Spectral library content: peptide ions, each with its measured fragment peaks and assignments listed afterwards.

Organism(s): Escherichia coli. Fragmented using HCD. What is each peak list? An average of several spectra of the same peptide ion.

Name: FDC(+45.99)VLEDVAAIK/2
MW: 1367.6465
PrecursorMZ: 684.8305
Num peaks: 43
101.072 5
110.071 8
120.081 100 immonium F
122.009 9
129.103 15 y(1)-H2O
130.086 7 y(1)-NH3
136.076 18
147.113 18 y(1)
173.128 10
175.119 10
185.127 7 int AI
201.123 9
217.098 13
221.078 11
235.108 23 a(2)
249.123 6
263.103 60 b(2)
272.161 10
303.412 22
303.456 21
331.236 9 y(3)
332.125 9
364.099 6 int DC(+45.99)V
402.273 9 y(4)
412.099 49 b(3)
431.192 9
483.170 14
501.339 6 y(5)
516.290 7
531.290 10
616.367 17 y(6)
675.343 9
678.356 22
745.408 46 y(7)
844.464 7
858.494 68 y(8)
870.406 8
957.556 13 y(9)
1106.552 24 y(10)
1107.541 10 y(10) isotope
1221.561 8
1262.139 7
1342.464 7
Reliability: confident, 99%

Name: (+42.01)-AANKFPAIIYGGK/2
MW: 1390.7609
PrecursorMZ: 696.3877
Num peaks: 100
101.071 5
102.055 7
110.072 13
111.092 5
120.081 13 immonium F
129.102 68 y(1)-H2O
130.087 9 y(1)-NH3
134.993 5
136.076 19 immonium Y
139.087 14
141.102 4
147.113 12 y(1)
157.097 8 a(2)
157.133 5
159.092 5
167.082 36 b(2)-H2O
169.097 7
171.113 9
173.129 4
175.119 24
179.118 24
184.108 8
185.092 10 b(2)
185.129 7
185.165 14
186.124 5 y(2)-H2O
197.128 4
198.124 5
201.123 5
204.134 7 y(2)
209.092 24
213.160 11
215.139 5
225.135 4
226.119 32
227.175 5
231.113 3
234.145 4
243.145 22 y(3)-H2O
254.114 5
261.155 15 y(3)
268.130 6
271.111 22
281.125 4 b(3)-H2O
282.182 5 int PAI
285.156 6
299.136 8 b(3)
341.148 3
342.149 7
348.159 8
358.172 11
369.187 4
386.215 100
392.194 6
395.266 7 int PAII
396.223 3
399.171 19
409.220 8 b(4)-H2O
415.192 3
419.197 4
424.219 28 y(4)
427.231 5 b(4)
459.749 4
500.284 6
511.259 5
512.256 6
528.279 12
537.304 12 y(5)
538.284 4
539.269 4
556.288 16 b(5)-H2O
569.278 6
574.298 17 b(5)
661.338 13
661.681 10
662.009 5
678.354 8
678.869 8
679.344 12
687.384 24 prec-H2O++
690.689 4
721.420 4 y(7)
736.869 6
771.397 5
779.406 30
779.906 71
818.477 86 y(8)
862.461 10
864.957 30
913.478 4
914.463 5
922.474 44
965.547 42 y(9)
975.526 11
982.568 7
1046.562 10
1172.594 19
1173.598 27
1207.689 12 y(11)
1343.705 8
Reliability: confident, 99%

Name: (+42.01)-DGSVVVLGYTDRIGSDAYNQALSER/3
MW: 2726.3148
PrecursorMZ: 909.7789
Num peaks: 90
101.072 4 immonium Q
110.071 2
112.049 4
112.104 4
112.113 3
112.160 2
118.387 3
118.443 2
120.081 3
123.834 3
123.890 3
123.946 2
129.102 5
129.339 2
129.394 2
133.061 4
136.076 9 immonium Y
147.113 2
171.150 3 int VV-CO
175.119 9 y(1)
197.056 6 b(2)-H2O
199.144 4 int VV
210.026 2
212.102 3
214.082 4
215.066 3 b(2)
242.150 2
256.092 4
266.077 7
274.103 9 a(3)
283.103 2
284.088 30 b(3)-H2O
302.098 32 b(3)
303.421 11
337.151 4
341.148 3
355.161 11
365.144 14
373.173 8 a(4)
383.156 55 b(4)-H2O
391.194 11 y(3)
401.167 60 b(4)
482.225 30 b(5)-H2O
500.235 71 b(5)
504.277 4 y(4)
575.313 6 y(5)
581.294 14 b(6)-H2O
593.269 2
599.303 39 b(6)
703.374 4 y(6)
706.348 2
712.386 6 b(7)
769.410 4 b(8)
790.894 9
817.413 9 y(7)
847.906 5 y(15)++
898.433 12 y(16)++
900.951 4
903.761 3
904.457 3
965.429 6
979.964 21 y(17)++
980.467 32 y(17)++ isotope
993.472 4
999.472 4 y(18)-H2O++
999.964 7 y(18)-NH3++
1000.464 9 y(18)-NH3++ isotope
1008.474 100 y(18)++
1051.518 14 y(9)
1056.016 2 y(19)-H2O++
1056.504 6 y(19)-NH3++
1065.015 58 y(19)++
1078.510 5
1079.018 9
1079.518 16
1104.046 3
1105.549 6 y(20)-H2O++
1114.554 61 y(20)++
1142.543 2
1155.565 3 y(21)-NH3++
1160.550 4 b(22)-NH3++
1161.557 6
1164.092 47 y(21)++
1166.543 3 y(10)
1177.583 4
1213.618 5 y(22)++
1253.583 4 y(11)
1258.617 2
1276.625 3
1310.595 6 y(12)
Reliability: confident, 99%